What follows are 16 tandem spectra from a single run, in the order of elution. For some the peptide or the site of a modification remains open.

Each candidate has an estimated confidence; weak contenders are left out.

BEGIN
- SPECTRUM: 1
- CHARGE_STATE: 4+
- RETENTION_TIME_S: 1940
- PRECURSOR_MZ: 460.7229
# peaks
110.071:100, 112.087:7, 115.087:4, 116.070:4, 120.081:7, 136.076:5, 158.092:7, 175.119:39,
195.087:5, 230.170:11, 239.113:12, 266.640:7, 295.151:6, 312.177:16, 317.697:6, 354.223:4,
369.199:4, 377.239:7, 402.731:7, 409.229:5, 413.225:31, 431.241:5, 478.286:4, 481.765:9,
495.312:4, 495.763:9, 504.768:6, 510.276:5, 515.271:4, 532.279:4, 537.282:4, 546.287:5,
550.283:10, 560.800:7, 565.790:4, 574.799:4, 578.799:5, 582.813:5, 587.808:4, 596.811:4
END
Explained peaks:
| m/z | ion |
|---|---|
| 175.119 | y1 |
| 312.177 | y2 |
| 413.225 | y3 |
| 550.283 | y4 |
| 377.239 | b1 |
| 478.286 | b2 |
| 317.697 | b3²⁺ |
| 158.092 | y1-NH3 |
| 295.151 | y2-NH3 |
| 266.640 | y4-H2O²⁺ |
| 402.731 | b5-H3PO4²⁺ |
| 431.241 | b6-H3PO4²⁺ |
| 495.763 | b7-H3PO4²⁺ |
| 546.287 | b8-H3PO4²⁺ |
| 596.811 | b9-H3PO4²⁺ |
| 239.113 | int(TH) |
| 110.071 | immonium H |
| 112.087 | immonium R-NH3 |
| 120.081 | immonium F |
| 230.170 | cleaved tag |
Sequences that fit:
1) (+229.16)-FTRTS(+79.97)GETTHTHR (45%)
2) (+229.16)-FTRT(+79.97)SGETTHTHR (45%)
The site of the modification is ambiguous.
Observed mass: 1838.862 Da

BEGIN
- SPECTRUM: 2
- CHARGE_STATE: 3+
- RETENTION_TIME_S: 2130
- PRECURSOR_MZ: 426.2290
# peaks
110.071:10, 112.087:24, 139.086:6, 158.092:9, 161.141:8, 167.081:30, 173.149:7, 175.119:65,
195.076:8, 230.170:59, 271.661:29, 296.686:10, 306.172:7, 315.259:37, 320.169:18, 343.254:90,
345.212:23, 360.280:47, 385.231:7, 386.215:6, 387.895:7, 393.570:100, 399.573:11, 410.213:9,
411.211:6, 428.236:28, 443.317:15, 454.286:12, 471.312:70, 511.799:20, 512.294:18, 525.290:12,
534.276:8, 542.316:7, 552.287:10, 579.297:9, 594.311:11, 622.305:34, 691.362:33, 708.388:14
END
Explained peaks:
| m/z | ion |
|---|---|
| 175.119 | y1 |
| 542.316 | y4 |
| 271.661 | y4²⁺ |
| 343.254 | b1 |
| 471.312 | b2 |
| 158.092 | y1-NH3 |
| 428.236 | y3-NH3 |
| 525.290 | y4-NH3 |
| 306.172 | y5-H3PO4²⁺ |
| 708.388 | y6-H3PO4 |
| 454.286 | b2-NH3 |
| 315.259 | a1 |
| 443.317 | a2 |
| 393.570 | p-H3PO4³⁺ |
| 112.087 | immonium R-NH3 |
| 230.170 | cleaved tag |
Sequences that fit:
1) (+229.16)-LQPS(+79.97)PNRR (99%)
Observed mass: 1275.665 Da

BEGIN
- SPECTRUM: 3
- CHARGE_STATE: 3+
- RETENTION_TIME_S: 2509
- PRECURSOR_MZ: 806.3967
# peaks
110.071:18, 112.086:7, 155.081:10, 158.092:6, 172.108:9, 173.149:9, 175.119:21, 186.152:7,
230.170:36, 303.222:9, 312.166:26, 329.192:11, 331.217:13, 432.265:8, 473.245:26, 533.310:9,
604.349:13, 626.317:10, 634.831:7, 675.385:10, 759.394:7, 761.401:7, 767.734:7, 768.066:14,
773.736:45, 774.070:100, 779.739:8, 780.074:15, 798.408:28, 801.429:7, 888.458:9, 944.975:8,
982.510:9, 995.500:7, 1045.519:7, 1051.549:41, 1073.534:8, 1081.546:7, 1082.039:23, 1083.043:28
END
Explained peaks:
| m/z | ion |
|---|---|
| 175.119 | y1 |
| 329.192 | y3 |
| 473.245 | y5 |
| 798.408 | y8 |
| 1051.549 | y11 |
| 331.217 | b1 |
| 432.265 | b2 |
| 533.310 | b3 |
| 604.349 | b4 |
| 675.385 | b5 |
| 158.092 | y1-NH3 |
| 312.166 | y3-NH3 |
| 801.429 | b7-H3PO4 |
| 888.458 | b8-H3PO4 |
| 634.831 | b11-H3PO4²⁺ |
| 761.401 | b14-H3PO4²⁺ |
| 303.222 | a1 |
| 773.736 | p-H3PO4³⁺ |
| 155.081 | int(PG) |
| 110.071 | immonium H |
| 112.086 | immonium R-NH3 |
| 230.170 | cleaved tag |
| 774.070 | p-H3PO4³⁺ M+1 |
Sequences that fit:
1) (+229.16)-TTTAAGS(+79.97)SHSRPGVPVEGSPGR (60%)
2) (+229.16)-TTTAAGSS(+79.97)HSRPGVPVEGSPGR (25%)
3) (+229.16)-TTTAAGSSHS(+79.97)RPGVPVEGSPGR (15%)
The site of the modification is ambiguous.
Observed mass: 2416.168 Da

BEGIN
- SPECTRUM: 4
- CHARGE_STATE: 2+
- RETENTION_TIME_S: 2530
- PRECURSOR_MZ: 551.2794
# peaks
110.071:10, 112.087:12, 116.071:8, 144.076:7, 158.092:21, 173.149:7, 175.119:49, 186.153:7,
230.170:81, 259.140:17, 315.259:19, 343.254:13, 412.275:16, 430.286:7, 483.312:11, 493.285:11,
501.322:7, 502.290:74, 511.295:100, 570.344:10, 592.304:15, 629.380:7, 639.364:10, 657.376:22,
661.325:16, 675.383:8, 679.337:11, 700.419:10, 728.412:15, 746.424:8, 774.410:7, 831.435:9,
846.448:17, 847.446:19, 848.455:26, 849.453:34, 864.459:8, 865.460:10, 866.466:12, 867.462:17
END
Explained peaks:
| m/z | ion |
|---|---|
| 175.119 | y1 |
| 343.254 | b1 |
| 430.286 | b2 |
| 501.322 | b3 |
| 158.092 | y1-NH3 |
| 259.140 | y2-NH3 |
| 661.325 | y7-H3PO4 |
| 412.275 | b2-H2O |
| 483.312 | b3-H2O |
| 570.344 | b4-H3PO4 |
| 657.376 | b5-H3PO4 |
| 728.412 | b6-H3PO4 |
| 315.259 | a1 |
| 502.290 | p-H3PO4²⁺ |
| 112.087 | immonium R-NH3 |
| 230.170 | cleaved tag |
Sequences that fit:
1) (+229.16)-ISAS(+79.97)SATR (35%)
2) (+229.16)-IS(+79.97)ASSATR (35%)
3) (+229.16)-ISASS(+79.97)ATR (15%)
4) (+229.16)-ISASSAT(+79.97)R (5%)
The site of the modification is ambiguous.
Observed mass: 1100.544 Da

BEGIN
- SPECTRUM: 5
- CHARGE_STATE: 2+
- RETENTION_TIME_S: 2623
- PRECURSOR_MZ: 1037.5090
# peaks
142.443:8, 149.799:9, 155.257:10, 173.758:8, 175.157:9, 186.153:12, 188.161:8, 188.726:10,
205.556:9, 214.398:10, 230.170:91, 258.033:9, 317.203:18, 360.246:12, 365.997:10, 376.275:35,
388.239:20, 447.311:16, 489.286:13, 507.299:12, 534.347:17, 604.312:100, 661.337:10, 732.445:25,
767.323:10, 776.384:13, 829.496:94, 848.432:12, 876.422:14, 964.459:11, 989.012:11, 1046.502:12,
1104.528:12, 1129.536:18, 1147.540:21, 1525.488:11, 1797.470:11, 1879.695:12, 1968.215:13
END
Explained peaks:
| m/z | ion |
|---|---|
| 376.275 | y1 |
| 447.311 | y2 |
| 534.347 | y3 |
| 732.445 | y5 |
| 829.496 | y6 |
| 317.203 | b1 |
| 388.239 | b2 |
| 489.286 | b3 |
| 604.312 | b4 |
| 661.337 | b5 |
| 876.422 | b7 |
| 507.299 | y8-H3PO4²⁺ |
| 1046.502 | b9-H2O |
| 1147.540 | b10-H3PO4 |
| 360.246 | a2 |
| 848.432 | a7 |
| 230.170 | cleaved tag |
Sequences that fit:
1) (+229.16)-SATDGNTSTT(+79.97)PPTSAK(+229.16) (45%)
2) (+229.16)-SATDGNTST(+79.97)TPPTSAK(+229.16) (30%)
3) (+229.16)-SATDGNTS(+79.97)TTPPTSAK(+229.16) (20%)
The site of the modification is ambiguous.
Observed mass: 2073.003 Da

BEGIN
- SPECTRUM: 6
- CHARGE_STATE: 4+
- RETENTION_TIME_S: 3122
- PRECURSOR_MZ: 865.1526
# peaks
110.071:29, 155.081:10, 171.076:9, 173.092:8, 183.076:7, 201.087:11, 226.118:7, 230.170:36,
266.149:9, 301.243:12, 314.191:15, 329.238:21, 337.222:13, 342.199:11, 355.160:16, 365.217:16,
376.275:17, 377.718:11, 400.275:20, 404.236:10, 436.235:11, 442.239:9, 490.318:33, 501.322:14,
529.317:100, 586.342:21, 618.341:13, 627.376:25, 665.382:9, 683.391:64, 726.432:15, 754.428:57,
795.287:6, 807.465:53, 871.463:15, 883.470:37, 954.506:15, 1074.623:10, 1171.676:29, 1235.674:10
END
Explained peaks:
| m/z | ion |
|---|---|
| 376.275 | y1 |
| 490.318 | y2 |
| 627.376 | y3 |
| 314.191 | y3²⁺ |
| 871.463 | y5 |
| 436.235 | y5²⁺ |
| 1235.674 | y9 |
| 618.341 | y9²⁺ |
| 329.238 | b1 |
| 400.275 | b2 |
| 529.317 | b3 |
| 683.391 | b5 |
| 754.428 | b6 |
| 883.470 | b7 |
| 954.506 | b8 |
| 807.465 | y5-CH4SO |
| 404.236 | y5-CH4SO²⁺ |
| 1074.623 | y8-CH4SO |
| 1171.676 | y9-CH4SO |
| 586.342 | y9-CH4SO²⁺ |
| 665.382 | b5-H2O |
| 301.243 | a1 |
| 501.322 | a3 |
| 726.432 | a6 |
| 155.081 | int(PG) |
| 173.092 | int(AT) |
| 183.076 | int(AE-H2O) |
| 201.087 | int(AE) |
| 226.118 | int(PGA) |
| 266.149 | int(PPA) |
| 355.160 | int(AEPG) |
| 365.217 | int(PPAV) |
| 110.071 | immonium H |
| 230.170 | cleaved tag |
Sequences that fit:
1) (+229.16)-VAEPGAEATS(+79.97)STGEESGSEHPPAVPM(+15.99)HNK(+229.16) (20%)
2) (+229.16)-VAEPGAEATSSTGEES(+79.97)GSEHPPAVPM(+15.99)HNK(+229.16) (20%)
3) (+229.16)-VAEPGAEATSS(+79.97)TGEESGSEHPPAVPM(+15.99)HNK(+229.16) (15%)
4) (+229.16)-VAEPGAEATSSTGEESGS(+79.97)EHPPAVPM(+15.99)HNK(+229.16) (15%)
The site of the modification is ambiguous.
Observed mass: 3456.581 Da

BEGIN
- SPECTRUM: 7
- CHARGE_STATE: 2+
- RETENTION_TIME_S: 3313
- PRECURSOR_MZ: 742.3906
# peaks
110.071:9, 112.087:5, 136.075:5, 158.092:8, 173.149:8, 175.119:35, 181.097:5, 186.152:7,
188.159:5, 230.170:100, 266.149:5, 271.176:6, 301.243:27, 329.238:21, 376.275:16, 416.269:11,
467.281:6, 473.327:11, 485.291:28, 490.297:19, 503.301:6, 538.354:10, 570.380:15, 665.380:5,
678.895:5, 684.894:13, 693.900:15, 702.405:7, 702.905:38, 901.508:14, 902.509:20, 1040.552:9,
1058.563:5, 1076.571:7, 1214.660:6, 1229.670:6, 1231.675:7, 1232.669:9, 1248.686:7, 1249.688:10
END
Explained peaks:
| m/z | ion |
|---|---|
| 175.119 | y1 |
| 490.297 | y4 |
| 901.508 | y8 |
| 329.238 | b1 |
| 416.269 | b2 |
| 158.092 | y1-NH3 |
| 271.176 | y2-NH3 |
| 485.291 | b3-H3PO4 |
| 301.243 | a1 |
| 112.087 | immonium R-NH3 |
| 230.170 | cleaved tag |
Sequences that fit:
1) (+229.16)-VSS(+79.97)PTVNTTLR (95%)
Observed mass: 1482.767 Da

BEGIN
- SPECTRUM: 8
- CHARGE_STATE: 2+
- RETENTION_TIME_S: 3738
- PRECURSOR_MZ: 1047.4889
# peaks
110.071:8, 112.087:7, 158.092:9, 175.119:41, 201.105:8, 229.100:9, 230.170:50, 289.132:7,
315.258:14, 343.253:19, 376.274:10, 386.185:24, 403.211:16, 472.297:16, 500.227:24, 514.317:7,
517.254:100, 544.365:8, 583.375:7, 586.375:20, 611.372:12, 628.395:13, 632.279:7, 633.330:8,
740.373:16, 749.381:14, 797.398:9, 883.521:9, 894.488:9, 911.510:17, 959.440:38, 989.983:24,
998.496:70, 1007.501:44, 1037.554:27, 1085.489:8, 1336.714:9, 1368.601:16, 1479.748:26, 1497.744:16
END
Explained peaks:
| m/z | ion |
|---|---|
| 175.119 | y1 |
| 403.211 | y3 |
| 517.254 | y4 |
| 632.279 | y5 |
| 959.440 | y8 |
| 343.253 | b1 |
| 472.297 | b2 |
| 628.395 | b3 |
| 911.510 | b6 |
| 158.092 | y1-NH3 |
| 289.132 | y2-NH3 |
| 386.185 | y3-NH3 |
| 500.227 | y4-NH3 |
| 1085.489 | y10-H3PO4 |
| 1368.601 | y13-H3PO4 |
| 611.372 | b3-NH3 |
| 894.488 | b6-NH3 |
| 1037.554 | b8-H3PO4 |
| 633.330 | b10-H3PO4²⁺ |
| 1479.748 | b12-H3PO4 |
| 740.373 | b12-H3PO4²⁺ |
| 797.398 | b13-H3PO4²⁺ |
| 315.258 | a1 |
| 883.521 | a6 |
| 998.496 | p-H3PO4²⁺ |
| 201.105 | int(PM-CO) |
| 229.100 | int(PM) |
| 112.087 | immonium R-NH3 |
| 230.170 | cleaved tag |
Sequences that fit:
1) (+229.16)-IERPGEGS(+79.97)PMVDNPMR (99%)
Observed mass: 2092.963 Da

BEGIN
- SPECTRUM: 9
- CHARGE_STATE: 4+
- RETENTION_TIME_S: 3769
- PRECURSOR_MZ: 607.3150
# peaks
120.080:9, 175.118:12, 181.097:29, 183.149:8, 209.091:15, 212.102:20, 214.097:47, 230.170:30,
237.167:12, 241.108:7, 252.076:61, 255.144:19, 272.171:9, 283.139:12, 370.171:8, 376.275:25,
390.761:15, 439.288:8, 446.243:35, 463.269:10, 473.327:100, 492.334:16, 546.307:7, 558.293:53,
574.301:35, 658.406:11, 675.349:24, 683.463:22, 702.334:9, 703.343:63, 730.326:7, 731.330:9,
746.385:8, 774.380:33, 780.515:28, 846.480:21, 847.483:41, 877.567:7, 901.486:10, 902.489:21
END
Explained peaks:
| m/z | ion |
|---|---|
| 376.275 | y1 |
| 473.327 | y2 |
| 237.167 | y2²⁺ |
| 683.463 | y4 |
| 780.515 | y5 |
| 390.761 | y5²⁺ |
| 877.567 | y6 |
| 439.288 | y6²⁺ |
| 446.243 | b2 |
| 574.301 | b3 |
| 703.343 | b4 |
| 774.380 | b5 |
| 546.307 | a3 |
| 675.349 | a4 |
| 746.385 | a5 |
| 212.102 | int(PN) |
| 283.139 | int(APN) |
| 370.171 | int(PNAS) |
| 230.170 | cleaved tag |
Sequences that fit:
1) (+229.16)-TDQEAPNASQPT(+79.97)PPPLPK(+229.16) (55%)
2) (+229.16)-TDQEAPNAS(+79.97)QPTPPPLPK(+229.16) (45%)
The site of the modification is ambiguous.
Observed mass: 2425.231 Da

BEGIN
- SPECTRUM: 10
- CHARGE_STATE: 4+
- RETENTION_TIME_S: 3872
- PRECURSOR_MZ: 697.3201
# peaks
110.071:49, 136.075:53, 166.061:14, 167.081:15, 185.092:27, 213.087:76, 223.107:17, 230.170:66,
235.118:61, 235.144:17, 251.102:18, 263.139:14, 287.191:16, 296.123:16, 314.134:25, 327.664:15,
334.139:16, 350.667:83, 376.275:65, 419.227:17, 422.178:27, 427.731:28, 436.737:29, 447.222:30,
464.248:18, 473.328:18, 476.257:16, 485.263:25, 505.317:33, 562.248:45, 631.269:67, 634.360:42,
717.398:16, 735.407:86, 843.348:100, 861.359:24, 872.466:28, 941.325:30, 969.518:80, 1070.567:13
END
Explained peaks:
| m/z | ion |
|---|---|
| 376.275 | y1 |
| 505.317 | y2 |
| 634.360 | y3 |
| 735.407 | y4 |
| 872.466 | y5 |
| 436.737 | y5²⁺ |
| 969.518 | y6 |
| 485.263 | y6²⁺ |
| 1070.567 | y7 |
| 287.191 | b1 |
| 447.222 | b2 |
| 562.248 | b3 |
| 941.325 | b6 |
| 717.398 | y4-H2O |
| 427.731 | y5-H2O²⁺ |
| 476.257 | y6-H2O²⁺ |
| 631.269 | b4-H3PO4 |
| 843.348 | b6-H3PO4 |
| 419.227 | a2 |
| 185.092 | int(PD-CO) |
| 213.087 | int(PD) |
| 223.107 | int(SY-CO) |
| 235.118 | int(PH) |
| 235.144 | int(YV-CO) |
| 251.102 | int(SY) |
| 263.139 | int(YV) |
| 296.123 | int(PDT-H2O) |
| 314.134 | int(PDT) |
| 110.071 | immonium H |
| 136.075 | immonium Y |
| 230.170 | cleaved tag |
Sequences that fit:
1) (+229.16)-GC(+57.02)DS(+79.97)PDPDTSYVLTPHTEEK(+229.16) (99%)
Observed mass: 2785.251 Da

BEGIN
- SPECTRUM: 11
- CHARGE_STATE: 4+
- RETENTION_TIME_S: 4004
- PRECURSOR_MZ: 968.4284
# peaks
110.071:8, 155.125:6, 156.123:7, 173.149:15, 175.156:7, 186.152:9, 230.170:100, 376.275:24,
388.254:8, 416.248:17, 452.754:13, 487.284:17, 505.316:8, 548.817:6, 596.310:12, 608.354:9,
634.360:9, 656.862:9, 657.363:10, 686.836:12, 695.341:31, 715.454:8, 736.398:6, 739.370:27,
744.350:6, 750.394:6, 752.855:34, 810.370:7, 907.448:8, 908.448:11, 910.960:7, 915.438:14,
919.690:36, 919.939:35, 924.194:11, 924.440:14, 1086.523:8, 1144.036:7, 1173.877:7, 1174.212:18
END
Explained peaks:
| m/z | ion |
|---|---|
| 376.275 | y1 |
| 505.316 | y2 |
| 634.360 | y3 |
| 452.754 | y5²⁺ |
| 596.310 | y8²⁺ |
| 416.248 | b1 |
| 487.284 | b2 |
| 739.370 | b4 |
| 548.817 | b5²⁺ |
| 695.341 | y10-H3PO4²⁺ |
| 752.855 | y11-H3PO4²⁺ |
| 810.370 | y12-H3PO4²⁺ |
| 656.862 | b7-H3PO4²⁺ |
| 907.448 | b12-H3PO4²⁺ |
| 388.254 | a1 |
| 110.071 | immonium H |
| 230.170 | cleaved tag |
| 657.363 | b7-H3PO4²⁺ M+1 |
Sequences that fit:
1) (+229.16)-WAHDK(+229.16)FS(+79.97)GEEGEIEDDES(+79.97)GTENREEK(+229.16) (90%)
2) (+229.16)-WAHDK(+229.16)FS(+79.97)GEEGEIEDDESGT(+79.97)ENREEK(+229.16) (10%)
The site of the modification is ambiguous.
Observed mass: 3869.684 Da

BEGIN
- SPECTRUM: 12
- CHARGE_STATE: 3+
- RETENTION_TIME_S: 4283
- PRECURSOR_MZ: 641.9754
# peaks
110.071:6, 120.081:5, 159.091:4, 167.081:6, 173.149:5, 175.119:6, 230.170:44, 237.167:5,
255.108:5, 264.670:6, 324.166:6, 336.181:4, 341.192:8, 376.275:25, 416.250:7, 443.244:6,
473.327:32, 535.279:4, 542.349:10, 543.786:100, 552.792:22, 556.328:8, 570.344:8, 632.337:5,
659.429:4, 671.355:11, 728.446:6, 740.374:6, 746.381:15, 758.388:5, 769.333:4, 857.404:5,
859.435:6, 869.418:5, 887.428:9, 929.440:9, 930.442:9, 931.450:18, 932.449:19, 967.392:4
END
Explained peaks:
| m/z | ion |
|---|---|
| 376.275 | y1 |
| 473.327 | y2 |
| 237.167 | y2²⁺ |
| 659.429 | y4 |
| 769.333 | b5 |
| 542.349 | y3-H2O |
| 728.446 | y5-H3PO4 |
| 443.244 | b3-H3PO4 |
| 556.328 | b4-H3PO4 |
| 671.355 | b5-H3PO4 |
| 758.388 | b6-H3PO4 |
| 887.428 | b7-H3PO4 |
| 967.392 | b7-H2O |
| 230.170 | cleaved tag |
Sequences that fit:
1) (+229.16)-SGS(+79.97)LDSELS(+79.97)VSPK(+229.16) (40%)
2) (+229.16)-SGS(+79.97)LDSELSVS(+79.97)PK(+229.16) (25%)
3) (+229.16)-S(+79.97)GSLDSELS(+79.97)VSPK(+229.16) (20%)
4) (+229.16)-S(+79.97)GSLDSELSVS(+79.97)PK(+229.16) (10%)
The site of the modification is ambiguous.
Observed mass: 1922.904 Da

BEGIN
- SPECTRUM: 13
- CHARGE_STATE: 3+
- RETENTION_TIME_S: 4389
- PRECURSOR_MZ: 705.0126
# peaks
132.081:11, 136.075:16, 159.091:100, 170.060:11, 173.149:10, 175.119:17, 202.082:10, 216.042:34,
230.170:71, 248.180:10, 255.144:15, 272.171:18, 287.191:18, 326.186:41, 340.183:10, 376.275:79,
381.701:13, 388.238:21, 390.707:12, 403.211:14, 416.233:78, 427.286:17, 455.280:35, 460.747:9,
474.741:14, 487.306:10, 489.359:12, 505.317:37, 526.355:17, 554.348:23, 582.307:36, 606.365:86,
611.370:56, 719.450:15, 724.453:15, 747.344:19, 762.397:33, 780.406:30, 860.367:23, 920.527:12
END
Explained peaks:
| m/z | ion |
|---|---|
| 376.275 | y1 |
| 505.317 | y2 |
| 606.365 | y3 |
| 719.450 | y4 |
| 920.527 | y6 |
| 287.191 | b1 |
| 416.233 | b2 |
| 487.306 | y2-H2O |
| 582.307 | b4-H3PO4 |
| 780.406 | b6-H3PO4 |
| 860.367 | b6-H2O |
| 388.238 | a2 |
| 202.082 | int(SN) |
| 159.091 | immonium W |
| 230.170 | cleaved tag |
Sequences that fit:
1) (+229.16)-GEPS(+79.97)PTWESNITEK(+229.16) (99%)
Observed mass: 2112.016 Da

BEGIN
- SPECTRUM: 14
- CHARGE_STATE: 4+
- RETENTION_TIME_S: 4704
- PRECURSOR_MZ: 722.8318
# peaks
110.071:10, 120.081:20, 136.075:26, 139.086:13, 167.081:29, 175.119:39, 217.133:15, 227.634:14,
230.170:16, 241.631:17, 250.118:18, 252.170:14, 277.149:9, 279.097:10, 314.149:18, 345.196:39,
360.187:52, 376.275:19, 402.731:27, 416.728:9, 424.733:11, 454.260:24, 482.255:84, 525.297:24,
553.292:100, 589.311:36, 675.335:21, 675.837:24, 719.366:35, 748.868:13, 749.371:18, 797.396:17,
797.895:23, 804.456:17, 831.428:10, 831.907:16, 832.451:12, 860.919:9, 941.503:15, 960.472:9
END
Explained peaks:
| m/z | ion |
|---|---|
| 175.119 | y1 |
| 424.733 | y7²⁺ |
| 589.311 | y10²⁺ |
| 675.335 | y12²⁺ |
| 748.868 | y13²⁺ |
| 797.396 | y14²⁺ |
| 345.196 | b1 |
| 482.255 | b2 |
| 241.631 | b2²⁺ |
| 553.292 | b3 |
| 277.149 | b3²⁺ |
| 831.428 | y7-NH3 |
| 960.472 | y8-NH3 |
| 831.907 | y15-H3PO4²⁺ |
| 719.366 | b5-H3PO4 |
| 360.187 | b5-H3PO4²⁺ |
| 832.451 | b6-H3PO4 |
| 416.728 | b6-H3PO4²⁺ |
| 454.260 | a2 |
| 525.297 | a3 |
| 110.071 | immonium H |
| 120.081 | immonium F |
| 230.170 | cleaved tag |
| 675.837 | y12²⁺ M+1 |
| 749.371 | y13²⁺ M+1 |
| 797.895 | y14²⁺ M+1 |
Sequences that fit:
1) (+229.16)-DHAPS(+79.97)IPTS(+79.97)PFGDSLESSTELRR (95%)
Observed mass: 2887.298 Da

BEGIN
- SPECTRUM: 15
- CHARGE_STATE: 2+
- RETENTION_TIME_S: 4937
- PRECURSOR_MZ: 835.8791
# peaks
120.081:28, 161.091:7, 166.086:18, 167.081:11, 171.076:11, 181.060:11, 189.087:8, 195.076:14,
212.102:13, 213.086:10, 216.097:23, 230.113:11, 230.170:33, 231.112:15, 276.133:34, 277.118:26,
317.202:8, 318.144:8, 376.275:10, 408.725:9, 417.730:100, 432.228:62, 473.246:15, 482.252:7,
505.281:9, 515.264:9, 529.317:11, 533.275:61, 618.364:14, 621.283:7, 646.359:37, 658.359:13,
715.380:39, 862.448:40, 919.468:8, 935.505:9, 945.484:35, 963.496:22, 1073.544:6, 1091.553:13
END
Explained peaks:
| m/z | ion |
|---|---|
| 166.086 | y1 |
| 317.202 | b1 |
| 432.228 | b2 |
| 533.275 | b3 |
| 646.359 | b4 |
| 276.133 | y2-H2O |
| 277.118 | y2-NH3 |
| 515.264 | b3-H2O |
| 715.380 | b5-H3PO4 |
| 862.448 | b6-H3PO4 |
| 963.496 | b7-H3PO4 |
| 1091.553 | b8-H3PO4 |
| 505.281 | a3 |
| 618.364 | a4 |
| 161.091 | int(TS-CO) |
| 171.076 | int(TS-H2O) |
| 189.087 | int(TS) |
| 212.102 | int(TQ-H2O) |
| 216.097 | int(SQ) |
| 230.113 | int(TQ) |
| 120.081 | immonium F |
| 230.170 | cleaved tag |
Sequences that fit:
1) (+229.16)-SDTIS(+79.97)FTQTSQF (90%)
2) (+229.16)-SDTISFT(+79.97)QTSQF (5%)
The site of the modification is ambiguous.
Observed mass: 1669.744 Da

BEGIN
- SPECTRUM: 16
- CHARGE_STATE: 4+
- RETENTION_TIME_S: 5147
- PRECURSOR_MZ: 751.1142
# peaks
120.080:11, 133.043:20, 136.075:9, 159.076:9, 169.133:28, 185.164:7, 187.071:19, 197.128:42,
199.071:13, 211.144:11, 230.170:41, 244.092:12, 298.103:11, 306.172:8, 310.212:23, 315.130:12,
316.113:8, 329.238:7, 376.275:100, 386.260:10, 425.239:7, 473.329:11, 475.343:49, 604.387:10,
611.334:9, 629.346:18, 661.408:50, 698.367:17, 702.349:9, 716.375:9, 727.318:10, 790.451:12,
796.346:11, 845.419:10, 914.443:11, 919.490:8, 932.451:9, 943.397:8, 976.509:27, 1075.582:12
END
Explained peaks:
| m/z | ion |
|---|---|
| 376.275 | y1 |
| 475.343 | y2 |
| 604.387 | y3 |
| 661.408 | y4 |
| 790.451 | y5 |
| 919.490 | y6 |
| 976.509 | y7 |
| 1075.582 | y8 |
| 329.238 | b1 |
| 386.260 | b2 |
| 727.318 | b5 |
| 943.397 | b7 |
| 629.346 | b5-H3PO4 |
| 716.375 | b6-H3PO4 |
| 796.346 | b6-H2O |
| 845.419 | b7-H3PO4 |
| 932.451 | b8-H3PO4 |
| 159.076 | int(GE-CO) |
| 169.133 | int(PV-CO) |
| 187.071 | int(GE) |
| 197.128 | int(PV) |
| 211.144 | int(LP) |
| 244.092 | int(QD) |
| 298.103 | int(GEE-H2O) |
| 310.212 | int(LPV) |
| 315.130 | int(AQD) |
| 316.113 | int(GEE) |
| 425.239 | int(DLPV) |
| 133.043 | immonium C(cam) |
| 230.170 | cleaved tag |
Sequences that fit:
1) (+229.16)-VGS(+79.97)SSSESC(+57.02)AQDLPVLVGEEGEVK(+229.16) (55%)
2) (+229.16)-VGSS(+79.97)SSESC(+57.02)AQDLPVLVGEEGEVK(+229.16) (35%)
The site of the modification is ambiguous.
Observed mass: 3000.428 Da

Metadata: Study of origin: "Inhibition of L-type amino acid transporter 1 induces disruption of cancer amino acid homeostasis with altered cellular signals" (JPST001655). The specimen is from Homo sapiens. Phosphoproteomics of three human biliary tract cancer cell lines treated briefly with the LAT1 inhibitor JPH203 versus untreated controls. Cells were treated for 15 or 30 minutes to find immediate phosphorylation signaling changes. Digestion: trypsin. Mass spectrometer used: Q Exactive.